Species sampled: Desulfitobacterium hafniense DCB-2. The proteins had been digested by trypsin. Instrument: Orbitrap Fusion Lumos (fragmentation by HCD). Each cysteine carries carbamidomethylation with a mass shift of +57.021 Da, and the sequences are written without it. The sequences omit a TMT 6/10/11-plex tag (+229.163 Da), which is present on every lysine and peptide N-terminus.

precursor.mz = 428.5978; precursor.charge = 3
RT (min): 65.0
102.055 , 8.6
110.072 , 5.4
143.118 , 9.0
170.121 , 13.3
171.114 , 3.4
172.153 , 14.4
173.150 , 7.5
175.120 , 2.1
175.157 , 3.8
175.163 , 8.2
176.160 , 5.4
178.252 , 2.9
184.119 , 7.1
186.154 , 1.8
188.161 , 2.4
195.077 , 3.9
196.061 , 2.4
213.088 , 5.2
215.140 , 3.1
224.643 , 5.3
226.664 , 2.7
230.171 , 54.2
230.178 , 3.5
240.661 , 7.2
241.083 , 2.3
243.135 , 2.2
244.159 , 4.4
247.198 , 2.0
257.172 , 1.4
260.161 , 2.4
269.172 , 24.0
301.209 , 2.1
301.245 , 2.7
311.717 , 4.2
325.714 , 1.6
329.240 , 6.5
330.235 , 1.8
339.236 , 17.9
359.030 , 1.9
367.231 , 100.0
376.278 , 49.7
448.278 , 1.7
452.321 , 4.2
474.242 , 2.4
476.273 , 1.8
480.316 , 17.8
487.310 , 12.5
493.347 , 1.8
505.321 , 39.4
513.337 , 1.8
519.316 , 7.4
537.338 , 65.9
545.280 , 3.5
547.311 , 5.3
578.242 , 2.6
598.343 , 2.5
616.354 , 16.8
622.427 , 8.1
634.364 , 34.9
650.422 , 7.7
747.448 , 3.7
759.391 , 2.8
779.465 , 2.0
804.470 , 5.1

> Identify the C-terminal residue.
It is lysine (K).

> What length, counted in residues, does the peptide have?
A total of 7 residues.

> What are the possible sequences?
HLGLEEK (99%)

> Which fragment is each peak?
y1: 376.28
y2: 505.32
y3: 634.36
y4: 747.45
y5: 804.47
b1: 367.23
b1²⁺: 184.12
b2: 480.32
b2²⁺: 240.66
b3: 537.34
b3²⁺: 269.17
b4: 650.42
b4²⁺: 325.71
b5: 779.47
y2-H2O: 487.31
y2-H2O²⁺: 244.16
y3-H2O: 616.35
a1: 339.24
a2: 452.32
a4: 622.43
int(LG-CO): 143.12
int(LG): 171.11
int(LE-CO): 215.14
int(LE): 243.14
E immonium: 102.06
H immonium: 110.07
tag ion: 230.17

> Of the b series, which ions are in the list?
b1, b2, b3, b4 and b5.

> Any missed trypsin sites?
No.

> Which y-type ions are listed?
y1, y2, y3, y4 and y5.

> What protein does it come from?
Quinolinate synthase (nadA, B8FY93), residues 187 to 193.